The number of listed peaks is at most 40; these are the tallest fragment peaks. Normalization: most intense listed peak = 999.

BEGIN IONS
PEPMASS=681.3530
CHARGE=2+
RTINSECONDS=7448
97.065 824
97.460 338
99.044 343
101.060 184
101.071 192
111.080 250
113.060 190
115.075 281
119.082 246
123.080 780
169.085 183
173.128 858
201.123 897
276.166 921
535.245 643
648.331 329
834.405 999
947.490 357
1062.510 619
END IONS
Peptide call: SLVDLWLSGDTR (probable, 90%)
Modifications: none | Calculated monoisotopic mass: 1360.6987 Da | Intensity explained: 60% | Bond coverage: 7 of 11 | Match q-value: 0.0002 | Observed mass: 1360.691 Da
What each peak is: a2 (173.128), b2 (201.123), y2 (276.166), y5 (535.245), y6 (648.331), y7 (834.405), y8 (947.490), y9 (1062.510)

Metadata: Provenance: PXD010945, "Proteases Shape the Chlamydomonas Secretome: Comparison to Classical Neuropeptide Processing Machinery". The sample material stems from Chlamydomonas reinhardtii. Recorded for this sample: material: soluble secretome of mating gametes; extract: SDS-PAGE gel slice, tryptic digest. Enzyme: trypsin. For these measurements the instrument was Orbitrap Fusion.